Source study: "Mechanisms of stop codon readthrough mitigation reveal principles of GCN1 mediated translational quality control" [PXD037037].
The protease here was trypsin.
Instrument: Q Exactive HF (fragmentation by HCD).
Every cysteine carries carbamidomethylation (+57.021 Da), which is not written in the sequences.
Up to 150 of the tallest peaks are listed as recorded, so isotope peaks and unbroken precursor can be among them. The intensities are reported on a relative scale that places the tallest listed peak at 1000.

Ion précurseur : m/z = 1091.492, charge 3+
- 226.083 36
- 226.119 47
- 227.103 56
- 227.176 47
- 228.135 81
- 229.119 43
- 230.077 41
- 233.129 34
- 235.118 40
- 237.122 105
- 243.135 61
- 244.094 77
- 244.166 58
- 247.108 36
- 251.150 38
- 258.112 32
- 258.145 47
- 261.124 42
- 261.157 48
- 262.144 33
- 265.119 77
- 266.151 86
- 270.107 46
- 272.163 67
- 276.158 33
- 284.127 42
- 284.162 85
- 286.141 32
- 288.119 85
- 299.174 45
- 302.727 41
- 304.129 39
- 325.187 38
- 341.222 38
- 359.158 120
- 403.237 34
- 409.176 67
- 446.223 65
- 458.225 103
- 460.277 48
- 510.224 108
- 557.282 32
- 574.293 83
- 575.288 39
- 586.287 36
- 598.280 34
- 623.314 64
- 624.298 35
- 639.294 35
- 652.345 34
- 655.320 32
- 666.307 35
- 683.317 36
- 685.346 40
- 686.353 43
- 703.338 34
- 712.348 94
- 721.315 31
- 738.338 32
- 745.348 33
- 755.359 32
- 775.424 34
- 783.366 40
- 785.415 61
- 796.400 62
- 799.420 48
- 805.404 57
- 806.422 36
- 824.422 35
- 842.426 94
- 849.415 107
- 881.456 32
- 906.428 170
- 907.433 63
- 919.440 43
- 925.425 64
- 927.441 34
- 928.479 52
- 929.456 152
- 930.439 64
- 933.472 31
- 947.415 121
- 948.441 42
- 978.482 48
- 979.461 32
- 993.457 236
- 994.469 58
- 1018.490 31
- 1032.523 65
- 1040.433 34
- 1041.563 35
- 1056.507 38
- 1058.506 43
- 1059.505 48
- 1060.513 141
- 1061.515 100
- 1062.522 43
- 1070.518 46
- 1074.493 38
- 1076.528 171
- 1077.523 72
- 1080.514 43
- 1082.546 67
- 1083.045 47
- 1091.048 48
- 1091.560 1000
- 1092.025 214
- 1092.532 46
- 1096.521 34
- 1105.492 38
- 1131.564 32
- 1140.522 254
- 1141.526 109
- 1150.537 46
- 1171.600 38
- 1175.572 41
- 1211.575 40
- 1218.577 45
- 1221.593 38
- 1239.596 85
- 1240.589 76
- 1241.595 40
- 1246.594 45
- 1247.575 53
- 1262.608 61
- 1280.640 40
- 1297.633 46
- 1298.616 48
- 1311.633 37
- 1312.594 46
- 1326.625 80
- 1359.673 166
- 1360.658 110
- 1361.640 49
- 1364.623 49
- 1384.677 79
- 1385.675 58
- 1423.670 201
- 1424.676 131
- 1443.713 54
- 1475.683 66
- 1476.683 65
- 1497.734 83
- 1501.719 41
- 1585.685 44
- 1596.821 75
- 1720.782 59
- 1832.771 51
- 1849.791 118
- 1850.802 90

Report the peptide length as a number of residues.
Residues: 29.

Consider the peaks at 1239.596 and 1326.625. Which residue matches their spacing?
A residue mass of 87.032, that of serine (S), matches the observed gap of 87.029.

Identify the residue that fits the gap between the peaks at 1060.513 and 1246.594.
A gap of 186.081 fits tryptophan (W), residue mass 186.079.

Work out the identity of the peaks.
262.144  y2 +DK
510.224  y4 +TM(ox)
623.314  y5 +I
849.415  y7 +PE
906.428  y8 +G
993.457  y9 +S
1140.522  y10 +F
1239.596  y11 +V
1326.625  y12 +S
1423.670  y13 +P
712.348  y13^2+
265.119  b2 +YT
409.176  b4 +GS
947.415  b9
1060.513  b10 +I
1246.594  b11 +W
1360.658  b12 +N
1475.683  b13 +D
738.338  b13^2+
1849.791  b16 +MNE
842.426  y8-CH4SO
929.456  y9-CH4SO
1076.528  y10-CH4SO
1221.593  y11-H2O
703.338  y13-H2O^2+
247.108  b2-H2O
304.129  b3-H2O
1832.771  b16-NH3
237.122  a2
266.151  int. PSV-H2O
284.127  int. GPE
284.162  int. PSV
575.288  int. PSVFSG
907.433  y8 iso1
994.469  y9 iso1
1061.515  b10 iso1
1062.522  b10 iso2
1077.523  y10-CH4SO iso1
1141.526  y10 iso1
1240.589  y11 iso1
1241.595  y11 iso2
1424.676  y13 iso1
1476.683  b13 iso1
1850.802  b16 iso1

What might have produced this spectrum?
YTGSSSNLHIWNDMNEPSVFSGPEITM(ox)DK (prob. 0.99)